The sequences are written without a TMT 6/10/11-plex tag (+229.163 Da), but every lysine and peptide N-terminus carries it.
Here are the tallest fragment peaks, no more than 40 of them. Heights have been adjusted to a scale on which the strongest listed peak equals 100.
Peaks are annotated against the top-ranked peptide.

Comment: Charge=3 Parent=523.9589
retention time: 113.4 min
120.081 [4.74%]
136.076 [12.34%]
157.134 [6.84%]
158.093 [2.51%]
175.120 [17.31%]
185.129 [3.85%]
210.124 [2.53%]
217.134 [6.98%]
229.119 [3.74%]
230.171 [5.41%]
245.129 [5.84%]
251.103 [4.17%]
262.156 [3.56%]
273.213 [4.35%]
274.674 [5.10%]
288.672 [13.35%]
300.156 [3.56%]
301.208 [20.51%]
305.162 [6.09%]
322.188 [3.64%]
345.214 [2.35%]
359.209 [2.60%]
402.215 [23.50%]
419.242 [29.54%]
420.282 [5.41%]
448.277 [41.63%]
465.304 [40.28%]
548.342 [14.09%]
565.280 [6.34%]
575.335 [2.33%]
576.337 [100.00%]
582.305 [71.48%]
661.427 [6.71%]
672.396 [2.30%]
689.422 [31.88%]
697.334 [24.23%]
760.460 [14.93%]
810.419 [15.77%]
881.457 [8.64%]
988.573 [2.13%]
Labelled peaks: y1 175.120, y2 322.188, y3 419.242, y3^2 210.124, y4 582.305, y5 697.334, y6 810.419, y7 881.457, b1 301.208, b2 448.277, b3 576.337, b4 689.422, b5 760.460, b7 988.573, y1-17 158.093, y2-17 305.162, y3-17 402.215, y4-17 565.280, b4-17 672.396, a1 273.213, a2 420.282, a3 548.342, a4 661.427, internal LA-28 157.134, internal LA 185.129, internal PF-28 217.134, internal LD 229.119, internal PF 245.129, internal ALD 300.156, immonium F 120.081, immonium Y 136.076, cleaved tag 230.171
Call: AFQLALDYPFR
Posterior probability: 99%
Modifications: only the fixed ones
Precursor mass error: -0.3 ppm
Backbone bonds with an ion: 10 of 10
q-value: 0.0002
Neutral mass: 1568.855 Da

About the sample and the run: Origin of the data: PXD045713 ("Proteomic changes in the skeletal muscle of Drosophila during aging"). Organism(s): Drosophila melanogaster. Experimental condition: run type: fraction series; strain: w1118; material: thorax (skeletal muscle), male; mixed conditions: age 1 week and 8 weeks; fraction: 11. Enzymatic digestion was performed using trypsin. Fragment spectra were generated by HCD and measured on Orbitrap Fusion.